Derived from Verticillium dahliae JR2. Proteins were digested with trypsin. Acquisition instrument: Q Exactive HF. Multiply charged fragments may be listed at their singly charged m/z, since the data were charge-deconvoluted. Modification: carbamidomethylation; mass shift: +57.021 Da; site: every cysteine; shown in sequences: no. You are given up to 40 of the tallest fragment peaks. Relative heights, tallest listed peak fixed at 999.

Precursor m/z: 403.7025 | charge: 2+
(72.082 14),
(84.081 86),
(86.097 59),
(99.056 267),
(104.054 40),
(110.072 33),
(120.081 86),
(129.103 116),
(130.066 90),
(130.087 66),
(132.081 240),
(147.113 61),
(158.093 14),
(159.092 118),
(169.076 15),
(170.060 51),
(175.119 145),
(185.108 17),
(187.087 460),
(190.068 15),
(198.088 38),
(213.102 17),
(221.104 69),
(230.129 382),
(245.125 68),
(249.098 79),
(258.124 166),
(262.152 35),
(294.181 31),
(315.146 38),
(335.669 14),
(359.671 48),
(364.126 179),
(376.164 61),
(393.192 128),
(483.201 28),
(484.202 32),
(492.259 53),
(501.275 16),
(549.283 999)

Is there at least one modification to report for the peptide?
No, none.

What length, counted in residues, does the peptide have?
It contains 7 residues.

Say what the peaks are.
175.119: y1 | 262.152: y2 | 393.192: y3 | 492.259: y4 | 549.283: y5 | 258.124: b2 | 315.146: b3 | 158.093: y1-NH3 | 245.125: y2-NH3 | 376.164: y3-NH3 | 359.671: y6-NH3²⁺ | 230.129: a2 | 72.082: imm(V) | 104.054: imm(M) | 159.092: imm(W)

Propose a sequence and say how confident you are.
AWGVMSR (prob. 0.99)